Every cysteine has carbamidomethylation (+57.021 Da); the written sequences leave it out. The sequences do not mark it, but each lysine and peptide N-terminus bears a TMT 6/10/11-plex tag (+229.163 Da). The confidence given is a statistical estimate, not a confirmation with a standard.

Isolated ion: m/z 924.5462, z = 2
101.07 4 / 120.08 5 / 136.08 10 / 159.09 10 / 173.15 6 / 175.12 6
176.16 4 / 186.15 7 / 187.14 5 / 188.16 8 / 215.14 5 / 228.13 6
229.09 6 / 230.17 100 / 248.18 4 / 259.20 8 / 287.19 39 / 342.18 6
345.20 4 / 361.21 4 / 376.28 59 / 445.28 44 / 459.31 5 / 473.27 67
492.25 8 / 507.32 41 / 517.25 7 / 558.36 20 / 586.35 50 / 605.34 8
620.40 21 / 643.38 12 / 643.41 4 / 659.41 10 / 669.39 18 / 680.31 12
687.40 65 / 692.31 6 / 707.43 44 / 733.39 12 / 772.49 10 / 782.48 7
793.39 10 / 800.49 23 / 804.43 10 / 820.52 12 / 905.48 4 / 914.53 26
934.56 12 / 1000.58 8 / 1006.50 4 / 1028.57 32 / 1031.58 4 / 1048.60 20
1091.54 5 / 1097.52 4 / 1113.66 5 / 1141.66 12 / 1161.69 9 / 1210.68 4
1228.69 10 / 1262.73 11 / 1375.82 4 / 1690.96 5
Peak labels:
- y1 +K, 376.28
- y2 +M, 507.32
- y3 +L, 620.40
- y4 +S, 707.43
- y5 +I, 820.52
- y6 +N, 934.56
- y7 +N, 1048.60
- y8 +I, 1161.69
- y9 +T, 1262.73
- y10 +L, 1375.82
- b1 +G, 287.19
- b2 +W, 473.27
- b3 +L, 586.35
- b4 +T, 687.40
- b5 +I, 800.49
- b6 +N, 914.53
- b7 +N, 1028.57
- b8 +I, 1141.66
- b9 +S, 1228.69
- y7-NH3, 1031.58
- b4-H2O, 669.39
- b5-H2O, 782.48
- b9-H2O, 1210.68
- a1, 259.20
- a2, 445.28
- a3, 558.36
- a4, 659.41
- a5, 772.49
- a7, 1000.58
- a8, 1113.66
- internal LT-CO, 187.14
- internal LT, 215.14
- internal IN, 228.13
- internal NN, 229.09
- internal INN, 342.18
- imm W, 159.09
- tag ion, 230.17
Interpretation: GWLTINNISLMK, probability 0.99
Theoretical neutral mass: 1847.0745 Da; Share of listed intensity explained: 82%; Cleavages seen: 11 of 11; Taxon: Mus musculus; Measured neutral mass: 1847.078 Da; Residues the ladder does not order: none

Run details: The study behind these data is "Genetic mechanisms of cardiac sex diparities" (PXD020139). Sample from Mus musculus. The study examines sex differences in mouse heart proteomes across the genetically diverse Collaborative Cross founder strains, in four core genotypes mice separating hormonal from chromosomal effects, and in embryonic day 9.5 hearts. Adult hearts were quantified with TMT 10-plex sets mixing sexes and strains or genotypes; embryonic hearts were analysed label-free. Protease used: trypsin. The instrument was Q Exactive HF, and the fragmentation method was HCD.